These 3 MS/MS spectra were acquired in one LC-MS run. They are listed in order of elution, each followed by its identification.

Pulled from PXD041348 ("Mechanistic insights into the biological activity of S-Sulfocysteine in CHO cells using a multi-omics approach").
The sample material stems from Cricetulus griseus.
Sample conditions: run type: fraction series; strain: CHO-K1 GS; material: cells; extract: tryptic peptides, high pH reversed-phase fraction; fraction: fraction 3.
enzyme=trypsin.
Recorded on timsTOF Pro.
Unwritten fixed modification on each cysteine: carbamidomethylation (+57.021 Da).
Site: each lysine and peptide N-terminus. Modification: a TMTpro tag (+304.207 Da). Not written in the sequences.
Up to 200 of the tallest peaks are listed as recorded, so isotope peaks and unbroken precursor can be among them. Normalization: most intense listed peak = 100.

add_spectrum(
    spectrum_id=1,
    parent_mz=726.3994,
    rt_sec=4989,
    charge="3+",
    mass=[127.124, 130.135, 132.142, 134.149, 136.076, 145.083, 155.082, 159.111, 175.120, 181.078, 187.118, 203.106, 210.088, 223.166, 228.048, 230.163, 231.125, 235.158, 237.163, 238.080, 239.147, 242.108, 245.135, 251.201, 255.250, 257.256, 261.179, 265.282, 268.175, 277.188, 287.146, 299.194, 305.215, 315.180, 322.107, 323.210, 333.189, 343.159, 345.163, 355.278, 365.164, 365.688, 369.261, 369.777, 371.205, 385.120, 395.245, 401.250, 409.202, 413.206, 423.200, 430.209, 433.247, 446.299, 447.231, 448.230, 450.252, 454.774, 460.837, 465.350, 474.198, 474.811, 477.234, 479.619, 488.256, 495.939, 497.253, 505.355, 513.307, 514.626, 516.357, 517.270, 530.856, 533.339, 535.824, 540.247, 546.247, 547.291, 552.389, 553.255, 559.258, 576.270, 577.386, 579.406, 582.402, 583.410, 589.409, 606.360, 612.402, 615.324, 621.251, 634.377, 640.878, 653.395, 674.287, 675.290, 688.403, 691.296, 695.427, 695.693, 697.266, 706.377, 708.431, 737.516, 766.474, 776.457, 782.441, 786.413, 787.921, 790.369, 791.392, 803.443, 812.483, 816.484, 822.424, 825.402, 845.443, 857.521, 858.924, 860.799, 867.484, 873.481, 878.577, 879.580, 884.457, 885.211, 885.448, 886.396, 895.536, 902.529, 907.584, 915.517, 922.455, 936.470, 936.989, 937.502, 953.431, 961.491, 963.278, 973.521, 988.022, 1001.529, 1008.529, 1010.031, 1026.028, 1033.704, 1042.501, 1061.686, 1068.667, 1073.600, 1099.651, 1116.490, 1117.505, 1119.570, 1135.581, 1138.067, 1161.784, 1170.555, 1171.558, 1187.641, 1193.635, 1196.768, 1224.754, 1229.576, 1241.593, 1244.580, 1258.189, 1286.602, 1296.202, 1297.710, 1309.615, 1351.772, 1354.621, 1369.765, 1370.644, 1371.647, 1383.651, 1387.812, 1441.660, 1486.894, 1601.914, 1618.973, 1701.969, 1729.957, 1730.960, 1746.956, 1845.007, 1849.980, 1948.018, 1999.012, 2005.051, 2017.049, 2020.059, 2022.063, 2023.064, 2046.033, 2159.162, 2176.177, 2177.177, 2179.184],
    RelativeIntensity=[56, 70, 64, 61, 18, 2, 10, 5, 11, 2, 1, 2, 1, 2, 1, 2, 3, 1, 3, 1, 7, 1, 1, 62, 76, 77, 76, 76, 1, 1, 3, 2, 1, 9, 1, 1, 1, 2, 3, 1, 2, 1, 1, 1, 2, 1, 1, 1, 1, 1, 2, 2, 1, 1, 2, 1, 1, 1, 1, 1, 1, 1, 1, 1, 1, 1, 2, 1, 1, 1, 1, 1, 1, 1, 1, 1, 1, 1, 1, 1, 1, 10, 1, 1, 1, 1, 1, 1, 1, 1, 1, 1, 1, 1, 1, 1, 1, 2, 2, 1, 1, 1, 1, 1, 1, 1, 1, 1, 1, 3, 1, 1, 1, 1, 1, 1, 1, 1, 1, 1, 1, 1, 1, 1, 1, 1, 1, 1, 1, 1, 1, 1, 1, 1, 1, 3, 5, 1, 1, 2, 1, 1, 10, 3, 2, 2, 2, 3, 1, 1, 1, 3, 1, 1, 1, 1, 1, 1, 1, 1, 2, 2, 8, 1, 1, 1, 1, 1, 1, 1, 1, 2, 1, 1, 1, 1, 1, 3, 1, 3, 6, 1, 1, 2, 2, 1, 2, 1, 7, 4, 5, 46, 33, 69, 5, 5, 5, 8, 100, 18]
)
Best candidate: KGPGLYYVDENGTR
Estimated probability: 0.90
Peak assignments: 2177.177 = precursor, 130.135 = reporter ion, 132.142 = reporter ion, 134.149 = reporter ion, 127.124 = reporter ion, 136.076 = Imm-Y, 175.120 = y1, 576.270 = y5, 315.180 = y3-H2O, 1224.754 = b6, 1601.914 = b9, 953.431 = y8, 1387.812 = b7, 1486.894 = b8, 790.369 = y7, 1116.490 = y9, 1061.686 = b5, 1730.960 = b10, 691.296 = y6, 447.231 = y4, 1196.768 = a6, 1033.704 = a5, 430.209 = y4-NH3, 1845.007 = b11, 674.287 = y6-NH3, 675.290 = y6-NH3 isotope, 448.230 = y4 isotope, 737.516 = b1, 305.215 = tag ion, 474.811 = b4++, 333.189 = y3, 1229.576 = y10, 1383.651 = y12, 369.261 = b1++, 446.299 = b3++, 1286.602 = y11

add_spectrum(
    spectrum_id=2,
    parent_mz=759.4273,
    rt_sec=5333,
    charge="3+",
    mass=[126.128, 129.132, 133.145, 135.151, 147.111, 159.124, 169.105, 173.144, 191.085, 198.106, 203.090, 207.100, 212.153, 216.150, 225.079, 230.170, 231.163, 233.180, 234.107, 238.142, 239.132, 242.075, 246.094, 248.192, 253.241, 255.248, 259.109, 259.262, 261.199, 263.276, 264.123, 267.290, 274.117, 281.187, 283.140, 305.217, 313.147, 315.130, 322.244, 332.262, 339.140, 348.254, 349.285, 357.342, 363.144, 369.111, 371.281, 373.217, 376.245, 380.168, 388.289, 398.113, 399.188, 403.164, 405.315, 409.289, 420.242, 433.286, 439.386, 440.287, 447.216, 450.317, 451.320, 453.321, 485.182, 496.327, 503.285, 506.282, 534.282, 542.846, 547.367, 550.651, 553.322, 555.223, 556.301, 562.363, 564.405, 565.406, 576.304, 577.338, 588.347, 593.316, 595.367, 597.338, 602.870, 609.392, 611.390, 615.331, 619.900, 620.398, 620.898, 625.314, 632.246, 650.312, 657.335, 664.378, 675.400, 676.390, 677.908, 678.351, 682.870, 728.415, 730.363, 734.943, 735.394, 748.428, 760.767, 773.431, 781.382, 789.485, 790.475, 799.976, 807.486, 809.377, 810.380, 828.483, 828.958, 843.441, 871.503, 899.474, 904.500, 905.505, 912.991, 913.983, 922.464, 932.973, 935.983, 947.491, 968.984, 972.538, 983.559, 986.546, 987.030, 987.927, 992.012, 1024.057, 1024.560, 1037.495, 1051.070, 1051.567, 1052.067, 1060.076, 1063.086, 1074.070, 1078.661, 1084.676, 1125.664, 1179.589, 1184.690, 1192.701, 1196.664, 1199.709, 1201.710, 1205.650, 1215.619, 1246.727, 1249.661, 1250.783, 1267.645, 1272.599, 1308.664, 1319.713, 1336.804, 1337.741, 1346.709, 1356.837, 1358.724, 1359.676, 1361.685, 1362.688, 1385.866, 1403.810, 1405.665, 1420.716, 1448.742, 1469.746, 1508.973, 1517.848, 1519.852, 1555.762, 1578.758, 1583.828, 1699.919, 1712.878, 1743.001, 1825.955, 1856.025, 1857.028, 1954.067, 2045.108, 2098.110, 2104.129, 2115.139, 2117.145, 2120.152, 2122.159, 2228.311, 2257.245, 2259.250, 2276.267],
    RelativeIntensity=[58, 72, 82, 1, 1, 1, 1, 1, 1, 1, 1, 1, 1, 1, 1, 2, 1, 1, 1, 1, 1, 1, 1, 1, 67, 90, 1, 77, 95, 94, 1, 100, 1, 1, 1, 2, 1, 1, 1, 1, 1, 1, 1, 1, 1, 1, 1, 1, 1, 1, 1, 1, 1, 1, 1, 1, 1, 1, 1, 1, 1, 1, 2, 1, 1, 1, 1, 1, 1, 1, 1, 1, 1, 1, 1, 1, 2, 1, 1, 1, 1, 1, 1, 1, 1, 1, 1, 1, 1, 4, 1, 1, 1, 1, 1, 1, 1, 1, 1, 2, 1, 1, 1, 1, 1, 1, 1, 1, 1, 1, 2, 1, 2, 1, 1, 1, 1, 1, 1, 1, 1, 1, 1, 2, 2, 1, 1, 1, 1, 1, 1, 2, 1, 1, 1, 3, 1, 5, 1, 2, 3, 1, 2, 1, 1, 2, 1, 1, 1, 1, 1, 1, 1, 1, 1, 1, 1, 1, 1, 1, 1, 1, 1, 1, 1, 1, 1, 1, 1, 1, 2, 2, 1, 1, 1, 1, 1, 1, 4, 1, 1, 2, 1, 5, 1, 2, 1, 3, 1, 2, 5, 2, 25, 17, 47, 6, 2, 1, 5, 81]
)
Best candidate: DNSGMIDKNELK
Estimated probability: 0.90
Peak assignments: 133.145 = reporter ion, 2276.267 = precursor, 129.132 = reporter ion, 126.128 = reporter ion, 1712.878 = b10, 1037.495 = b7, 620.398 = y5++, 1857.028 = y11, 922.464 = b6, 451.320 = y1, 1583.828 = b9, 807.486 = y4, 1825.955 = b11, 564.405 = y2, 135.151 = reporter ion, 735.394 = b8++, 1743.001 = y10, 534.282 = b2, 828.483 = y9++, 809.377 = b5, 420.242 = b1, 677.908 = y6++, 781.382 = a5, 799.976 = y8++, 1336.804 = y6-H2O, 810.380 = b5 isotope, 620.898 = y5++ isotope, 593.316 = a3, 789.485 = y4-H2O, 547.367 = y2-NH3, 611.390 = y5-H2O++, 506.282 = a2, 565.406 = y2 isotope

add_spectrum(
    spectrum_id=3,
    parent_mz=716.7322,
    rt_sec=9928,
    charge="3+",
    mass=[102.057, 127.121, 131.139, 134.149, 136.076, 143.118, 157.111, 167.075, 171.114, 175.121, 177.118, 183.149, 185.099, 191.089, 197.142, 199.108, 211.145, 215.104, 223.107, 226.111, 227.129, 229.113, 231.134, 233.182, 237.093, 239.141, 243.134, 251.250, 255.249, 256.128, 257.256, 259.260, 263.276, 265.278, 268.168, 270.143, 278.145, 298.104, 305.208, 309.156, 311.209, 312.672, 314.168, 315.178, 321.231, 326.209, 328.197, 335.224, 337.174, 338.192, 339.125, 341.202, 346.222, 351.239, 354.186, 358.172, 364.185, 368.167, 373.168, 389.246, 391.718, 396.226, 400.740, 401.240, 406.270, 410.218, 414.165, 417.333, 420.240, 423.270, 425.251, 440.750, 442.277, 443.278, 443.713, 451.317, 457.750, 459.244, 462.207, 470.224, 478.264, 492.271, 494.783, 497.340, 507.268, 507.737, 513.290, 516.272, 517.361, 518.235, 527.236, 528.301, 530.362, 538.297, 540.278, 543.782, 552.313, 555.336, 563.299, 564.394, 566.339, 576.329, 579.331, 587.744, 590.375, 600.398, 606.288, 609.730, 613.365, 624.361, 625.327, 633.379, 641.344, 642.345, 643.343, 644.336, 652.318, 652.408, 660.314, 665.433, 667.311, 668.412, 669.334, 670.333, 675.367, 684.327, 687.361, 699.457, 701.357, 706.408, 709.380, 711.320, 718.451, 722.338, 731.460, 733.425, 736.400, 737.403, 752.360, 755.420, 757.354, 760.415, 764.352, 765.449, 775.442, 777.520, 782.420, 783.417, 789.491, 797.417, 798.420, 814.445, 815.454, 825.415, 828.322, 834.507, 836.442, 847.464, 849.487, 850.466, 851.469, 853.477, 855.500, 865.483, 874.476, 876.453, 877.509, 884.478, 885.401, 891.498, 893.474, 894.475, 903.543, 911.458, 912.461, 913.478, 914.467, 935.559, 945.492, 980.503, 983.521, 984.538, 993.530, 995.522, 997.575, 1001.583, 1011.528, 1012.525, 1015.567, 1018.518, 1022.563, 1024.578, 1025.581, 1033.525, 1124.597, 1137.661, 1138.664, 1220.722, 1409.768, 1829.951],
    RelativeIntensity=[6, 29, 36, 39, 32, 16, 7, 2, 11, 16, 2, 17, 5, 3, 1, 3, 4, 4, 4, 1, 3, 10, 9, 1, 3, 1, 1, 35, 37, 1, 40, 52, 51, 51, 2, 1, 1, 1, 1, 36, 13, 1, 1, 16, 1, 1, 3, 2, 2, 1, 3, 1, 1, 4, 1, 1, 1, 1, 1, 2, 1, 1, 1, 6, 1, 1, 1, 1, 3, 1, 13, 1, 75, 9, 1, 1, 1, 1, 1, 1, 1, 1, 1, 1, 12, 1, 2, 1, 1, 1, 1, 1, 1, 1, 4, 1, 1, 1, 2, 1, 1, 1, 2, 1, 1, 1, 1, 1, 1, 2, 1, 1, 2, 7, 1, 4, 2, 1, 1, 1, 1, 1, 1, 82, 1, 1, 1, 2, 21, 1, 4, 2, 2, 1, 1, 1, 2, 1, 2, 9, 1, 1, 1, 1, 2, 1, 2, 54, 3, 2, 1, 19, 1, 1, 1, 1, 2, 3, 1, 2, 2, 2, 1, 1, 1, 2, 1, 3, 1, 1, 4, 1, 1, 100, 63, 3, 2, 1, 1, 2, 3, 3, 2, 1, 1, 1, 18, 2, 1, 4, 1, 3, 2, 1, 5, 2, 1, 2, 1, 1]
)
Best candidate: DSYIEVLLPLGSDPGLR
Estimated probability: 0.99
Peak assignments: 670.333 = b3, 442.277 = y4, 783.417 = b4, 134.149 = reporter ion, 131.139 = reporter ion, 136.076 = Imm-Y, 127.121 = reporter ion, 701.357 = y7, 814.445 = y8, 1011.528 = b6, 175.121 = y1, 425.251 = y4-NH3, 507.268 = b2, 443.278 = y4 isotope, 755.420 = a4, 642.345 = a3, 540.278 = y5-NH3, 893.474 = y9-H2O, 644.336 = y6, 328.197 = y3-NH3, 420.240 = b1, 1024.578 = y10, 652.318 = b3-H2O, 1012.525 = b6 isotope, 1025.581 = y10 isotope, 797.417 = y8-NH3, 993.530 = b6-H2O, 1137.661 = y11, 470.224 = internal PLGSD, 684.327 = y7-NH3, 894.475 = y9-H2O isotope, 815.454 = y8 isotope, 798.420 = y8-NH3 isotope, 1138.664 = y11 isotope, 643.343 = a3 isotope, 364.185 = internal SYI